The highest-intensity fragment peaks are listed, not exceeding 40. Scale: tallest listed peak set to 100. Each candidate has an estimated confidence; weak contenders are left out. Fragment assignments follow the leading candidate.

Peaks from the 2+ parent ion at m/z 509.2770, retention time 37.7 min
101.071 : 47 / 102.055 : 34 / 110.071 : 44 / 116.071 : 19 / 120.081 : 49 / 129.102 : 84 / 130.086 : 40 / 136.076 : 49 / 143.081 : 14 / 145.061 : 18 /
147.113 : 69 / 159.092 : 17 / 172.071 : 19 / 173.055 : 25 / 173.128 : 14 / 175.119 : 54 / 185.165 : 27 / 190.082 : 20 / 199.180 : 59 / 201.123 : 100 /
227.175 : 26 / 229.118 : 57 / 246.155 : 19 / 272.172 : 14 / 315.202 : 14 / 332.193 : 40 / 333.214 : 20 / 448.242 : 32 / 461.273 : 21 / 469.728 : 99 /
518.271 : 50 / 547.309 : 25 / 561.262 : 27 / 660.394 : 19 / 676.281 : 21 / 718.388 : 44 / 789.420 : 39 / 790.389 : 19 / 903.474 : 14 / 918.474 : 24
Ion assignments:
mz,ion
147.113,y1
333.214,y3
448.242,y4
547.309,y5
660.394,y6
789.420,y7
918.474,y8
229.118,b2
129.102,y1-H2O
130.086,y1-NH3
315.202,y3-H2O
201.123,a2
102.055,imm. E
Sequence: VEELVDSVK
ID confidence: 99%
Not ruled out: none in contention
Mods: none; Calculated monoisotopic mass: 1016.5390 Da; Error: +0.4 ppm; Explained intensity: 39%; Backbone bonds with an ion: 7 of 8; Source protein: THO complex subunit 2 (tho2, E2QCS8); Location: 1530-1538; Measured neutral mass: 1016.539 Da

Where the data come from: The sample originates from Drosophila melanogaster. Enzyme used for proteolysis: trypsin. Instrument and fragmentation method: Q Exactive, HCD.